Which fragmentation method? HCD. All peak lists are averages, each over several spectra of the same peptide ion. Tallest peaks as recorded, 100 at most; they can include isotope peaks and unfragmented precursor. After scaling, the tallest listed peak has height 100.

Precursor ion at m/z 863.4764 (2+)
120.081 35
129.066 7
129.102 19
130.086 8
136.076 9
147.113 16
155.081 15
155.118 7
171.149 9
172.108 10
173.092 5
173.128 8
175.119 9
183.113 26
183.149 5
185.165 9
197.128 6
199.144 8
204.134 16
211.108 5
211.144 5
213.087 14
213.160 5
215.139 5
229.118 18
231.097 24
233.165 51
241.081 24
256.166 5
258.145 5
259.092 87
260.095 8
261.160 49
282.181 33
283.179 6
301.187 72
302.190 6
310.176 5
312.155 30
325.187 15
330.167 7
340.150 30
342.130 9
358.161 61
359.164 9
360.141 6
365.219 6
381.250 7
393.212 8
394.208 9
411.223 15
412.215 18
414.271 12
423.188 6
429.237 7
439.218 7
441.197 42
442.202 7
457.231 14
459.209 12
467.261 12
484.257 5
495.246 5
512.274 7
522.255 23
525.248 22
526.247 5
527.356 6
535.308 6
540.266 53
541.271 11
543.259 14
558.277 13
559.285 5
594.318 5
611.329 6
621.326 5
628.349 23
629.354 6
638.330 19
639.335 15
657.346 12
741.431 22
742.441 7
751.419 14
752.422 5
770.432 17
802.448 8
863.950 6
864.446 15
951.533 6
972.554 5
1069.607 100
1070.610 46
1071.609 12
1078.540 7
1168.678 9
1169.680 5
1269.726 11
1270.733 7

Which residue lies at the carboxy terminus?
K = lysine.

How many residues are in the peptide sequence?
17 residues long.

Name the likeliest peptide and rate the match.
EEVVTVPGLGSMLLPGK
Confidence: 99%

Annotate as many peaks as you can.
147.113: y1, 204.134: y2, 301.187: y3, 414.271: y4, 527.356: y5, 802.448: y8, 972.554: y10, 1069.607: y11, 535.308: y11^2+, 1168.678: y12, 1269.726: y13, 259.092: b2, 358.161: b3, 457.231: b4, 558.277: b5, 657.346: b6, 129.102: y1-H2O, 130.086: y1-NH3, 283.179: y3-H2O, 393.212: y8-NH3^2+, 241.081: b2-H2O, 340.150: b3-H2O, 439.218: b4-H2O, 540.266: b5-H2O, 231.097: a2, 330.167: a3, 429.237: a4, 629.354: a6, 155.081: int(PG), 171.149: int(VV-CO), 183.149: int(LP-CO), 197.128: int(VP), 199.144: int(VV), 211.108: int(EV-H2O), 211.144: int(LP), 229.118: int(EV), 258.145: int(LGS), 325.187: int(PGLG), 381.250: int(LLPG), 412.215: int(PGLGS), 543.259: int(PGLGSM), 260.095: b2 iso1, 302.190: y3 iso1, 359.164: b3 iso1, 541.271: b5-H2O iso1, 559.285: b5 iso1, 1070.610: y11 iso1, 1071.609: y11 iso2, 1169.680: y12 iso1, 1270.733: y13 iso1

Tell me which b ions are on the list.
b2, b3, b4, b5 and b6.

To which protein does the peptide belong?
Endoglucanase (bcsZ, P37651), residues 151 to 167.

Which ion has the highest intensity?
The peak at m/z 1069.607 is the ion y11, which here means the last 11 residues (PGLGSMLLPGK), charge 1+.